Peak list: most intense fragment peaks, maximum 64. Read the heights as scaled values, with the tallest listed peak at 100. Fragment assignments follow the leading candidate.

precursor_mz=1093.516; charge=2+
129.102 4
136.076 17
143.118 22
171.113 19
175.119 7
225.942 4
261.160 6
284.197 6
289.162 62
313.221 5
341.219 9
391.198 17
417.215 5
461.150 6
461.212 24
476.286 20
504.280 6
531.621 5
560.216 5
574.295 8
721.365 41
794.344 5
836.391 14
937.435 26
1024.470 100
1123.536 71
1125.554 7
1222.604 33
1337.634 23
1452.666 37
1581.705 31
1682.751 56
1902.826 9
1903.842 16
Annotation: imm. Y (136.076), a2 (143.118), b2 (171.113), y1 (175.119), FL internal (261.160), b3 (284.197), y2 (289.162), a4 (313.221), b4 (341.219), TEDD internal (461.150), y4 (461.212), a5 (476.286), b5 (504.280), y5 (574.295), y6 (721.365), y7 (836.391), y8 (937.435), y9 (1024.470), y10 (1123.536), y11 (1222.604), y12 (1337.634), y13 (1452.666), y14 (1581.705), y15 (1682.751), y17 (1902.826), y17 13C (1903.842)
Peptide: GILGYTEDDVVSTDFLGDNR [99%]
Formula: C94H144N24O36 | Bonds covered: 17 of 19 | Species: Solanum lycopersicum | Residues the ladder does not order: G1-I2, G17-D18

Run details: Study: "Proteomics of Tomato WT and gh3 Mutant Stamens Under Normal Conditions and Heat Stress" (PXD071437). This one is from Solanum lycopersicum. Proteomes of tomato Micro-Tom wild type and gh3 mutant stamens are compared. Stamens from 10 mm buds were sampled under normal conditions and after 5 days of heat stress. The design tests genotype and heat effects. Sample conditions: strain: Micro-Tom; material: stamens from 10 mm floral buds. Digestion was done with trypsin. The spectra were recorded on Q Exactive.